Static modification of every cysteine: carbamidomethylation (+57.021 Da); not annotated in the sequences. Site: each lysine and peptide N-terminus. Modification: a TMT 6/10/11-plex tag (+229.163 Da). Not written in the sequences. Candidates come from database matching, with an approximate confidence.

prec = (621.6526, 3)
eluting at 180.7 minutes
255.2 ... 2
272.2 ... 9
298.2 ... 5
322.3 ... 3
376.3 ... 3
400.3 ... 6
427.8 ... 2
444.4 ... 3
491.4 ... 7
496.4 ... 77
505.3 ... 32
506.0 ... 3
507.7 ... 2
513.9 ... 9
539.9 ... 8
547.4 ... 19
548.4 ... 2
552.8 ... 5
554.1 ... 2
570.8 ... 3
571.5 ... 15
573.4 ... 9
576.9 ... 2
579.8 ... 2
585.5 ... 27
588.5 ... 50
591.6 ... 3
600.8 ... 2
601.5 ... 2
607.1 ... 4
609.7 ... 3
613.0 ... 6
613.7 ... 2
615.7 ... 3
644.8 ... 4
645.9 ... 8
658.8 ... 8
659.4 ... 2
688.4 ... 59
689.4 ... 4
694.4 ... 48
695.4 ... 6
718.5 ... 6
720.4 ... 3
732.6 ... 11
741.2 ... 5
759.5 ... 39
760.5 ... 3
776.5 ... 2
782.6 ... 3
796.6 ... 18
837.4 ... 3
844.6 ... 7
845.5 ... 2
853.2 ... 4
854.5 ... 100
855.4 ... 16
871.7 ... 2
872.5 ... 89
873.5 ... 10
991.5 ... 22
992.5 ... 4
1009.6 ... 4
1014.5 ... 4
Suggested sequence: TLEDALHCFFQPR, probability 99%
Mods: only the fixed ones; Molecular formula: C81[13C]4H128N21[15N]O23S; Calculated mass: 1861.9348 Da; Error: +0.6 ppm; Explained intensity: 84%; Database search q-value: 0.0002; Species: Homo sapiens; Measured neutral mass: 1861.936 Da; Order not fixed by the main ion series: T1-L2, P12-R13
Peak annotations:
255.2 ... 2 y2-17
272.2 ... 9 y2
298.2 ... 5 ?
322.3 ... 3 ?
376.3 ... 3 ?
400.3 ... 6 y3
427.8 ... 2 ?
444.4 ... 3 b2
491.4 ... 7 ?
496.4 ... 77 y7^2+
505.3 ... 32 b7^2+
506.0 ... 3 ?
507.7 ... 2 ?
513.9 ... 9 ?
539.9 ... 8 ?
547.4 ... 19 y4
548.4 ... 2 y4 isotope
552.8 ... 5 y8^2+
554.1 ... 2 ?
570.8 ... 3 ?
571.5 ... 15 ?
573.4 ... 9 b3
576.9 ... 2 ?
579.8 ... 2 ?
585.5 ... 27 b8^2+
588.5 ... 50 y9^2+
591.6 ... 3 ?
600.8 ... 2 ?
601.5 ... 2 ?
607.1 ... 4 ?
609.7 ... 3 ?
613.0 ... 6 ?
613.7 ... 2 ?
615.7 ... 3 ?
644.8 ... 4 ?
645.9 ... 8 y10^2+
658.8 ... 8 b9^2+
659.4 ... 2 ?
688.4 ... 59 b4
689.4 ... 4 b4 isotope
694.4 ... 48 y5
695.4 ... 6 y5 isotope
718.5 ... 6 ?
720.4 ... 3 ?
732.6 ... 11 b10^2+
741.2 ... 5 ?
759.5 ... 39 b5
760.5 ... 3 b5 isotope
776.5 ... 2 ?
782.6 ... 3 ?
796.6 ... 18 b11^2+
837.4 ... 3 y6-17
844.6 ... 7 ?
845.5 ... 2 ?
853.2 ... 4 ?
854.5 ... 100 y6
855.4 ... 16 y6 isotope
871.7 ... 2 ?
872.5 ... 89 b6
873.5 ... 10 b6 isotope
991.5 ... 22 y7
992.5 ... 4 y7 isotope
1009.6 ... 4 b7
1014.5 ... 4 ?

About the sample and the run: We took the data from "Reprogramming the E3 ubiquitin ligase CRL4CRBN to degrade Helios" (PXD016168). Species sampled: Homo sapiens. Recorded for this sample: run type: fraction series; strain: Jurkat; material: cells; health: T-cell acute lymphoblastic leukemia cell line; time: 4 hours; tmt channels: vehicle (DMSO) x3, ALV1 1 µM, ALV2 1 µM; fraction: 24. Digestion was done with trypsin. Spectra were acquired by CID fragmentation; the instrument was Orbitrap Fusion Lumos. Fragment masses are of low resolution, good to about 0.5 m/z.